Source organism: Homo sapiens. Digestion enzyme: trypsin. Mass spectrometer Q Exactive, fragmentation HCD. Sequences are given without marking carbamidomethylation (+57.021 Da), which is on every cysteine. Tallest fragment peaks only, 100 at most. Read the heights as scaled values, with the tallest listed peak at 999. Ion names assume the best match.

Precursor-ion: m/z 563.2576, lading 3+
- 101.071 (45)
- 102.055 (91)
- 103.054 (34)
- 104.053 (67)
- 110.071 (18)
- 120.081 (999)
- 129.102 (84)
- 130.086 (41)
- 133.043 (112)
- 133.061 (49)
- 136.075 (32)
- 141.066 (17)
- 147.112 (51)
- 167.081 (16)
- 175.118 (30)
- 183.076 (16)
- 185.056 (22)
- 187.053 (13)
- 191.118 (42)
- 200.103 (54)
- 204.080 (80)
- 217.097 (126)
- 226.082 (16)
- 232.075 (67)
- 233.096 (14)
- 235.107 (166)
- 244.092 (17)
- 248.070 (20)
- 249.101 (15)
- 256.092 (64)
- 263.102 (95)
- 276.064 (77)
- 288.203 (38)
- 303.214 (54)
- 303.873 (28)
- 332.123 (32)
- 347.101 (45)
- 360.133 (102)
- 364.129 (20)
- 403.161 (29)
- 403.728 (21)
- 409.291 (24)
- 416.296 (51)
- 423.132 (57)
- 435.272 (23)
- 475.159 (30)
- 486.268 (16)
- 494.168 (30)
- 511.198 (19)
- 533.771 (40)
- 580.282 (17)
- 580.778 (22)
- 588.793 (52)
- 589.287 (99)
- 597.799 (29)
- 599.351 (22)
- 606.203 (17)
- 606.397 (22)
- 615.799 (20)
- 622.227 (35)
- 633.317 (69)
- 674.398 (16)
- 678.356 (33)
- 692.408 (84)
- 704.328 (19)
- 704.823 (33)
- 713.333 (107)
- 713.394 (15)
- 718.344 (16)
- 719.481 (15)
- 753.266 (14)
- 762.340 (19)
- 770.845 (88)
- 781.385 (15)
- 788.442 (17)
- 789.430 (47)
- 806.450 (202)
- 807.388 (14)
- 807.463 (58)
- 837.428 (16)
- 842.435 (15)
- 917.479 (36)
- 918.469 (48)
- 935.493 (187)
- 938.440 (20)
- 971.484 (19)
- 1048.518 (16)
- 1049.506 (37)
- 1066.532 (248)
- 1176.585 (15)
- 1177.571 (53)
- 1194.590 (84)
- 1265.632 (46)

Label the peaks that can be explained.
147.112 [y1+], 303.214 [y2+], 416.296 [y3+], 692.408 [y5+], 806.450 [y6+], 403.728 [y6++], 935.493 [y7+], 1066.532 [y8+], 533.771 [y8++], 1194.590 [y9+], 597.799 [y9++], 1265.632 [y10+], 633.317 [y10++], 713.333 [y11++], 770.845 [y12++], 263.102 [b2+], 423.132 [b3+], 494.168 [b4+], 622.227 [b5+], 753.266 [b6+], 129.102 [y1-H2O+], 130.086 [y1-NH3+], 674.398 [y5-H2O+], 788.442 [y6-H2O+], 789.430 [y6-NH3+], 917.479 [y7-H2O+], 918.469 [y7-NH3+], 1048.518 [y8-H2O+], 1049.506 [y8-NH3+], 1176.585 [y9-H2O+], 1177.571 [y9-NH3+], 588.793 [y9-H2O++], 589.287 [y9-NH3++], 704.328 [y11-H2O++], 704.823 [y11-NH3++], 762.340 [y12-NH3++], 235.107 [a2+], 200.103 [int. AQ], 204.080 [int. CA-CO], 226.082 [int. EN-H2O], 232.075 [int. CA], 244.092 [int. EN], 248.070 [int. DC-CO], 276.064 [int. DC], 347.101 [int. DCA], 360.133 [int. CAQ], 475.159 [int. DCAQ], 101.071 [Imm-Q], 102.055 [Imm-E], 104.053 [Imm-M], 120.081 [Imm-F], 133.043 [Imm-C(cam)]

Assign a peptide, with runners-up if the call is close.
  FDCAQMENEFLRK - secure, 99%
Likely co-fragmented peptide: RIESLNEEIAFLKK, charge 3, m/z 563.99; its peaks: 486.268 [b4+], 599.351 [b5+], 606.397 [y5+], 713.394 [b6+], 719.481 [y6+], 842.435 [b7+]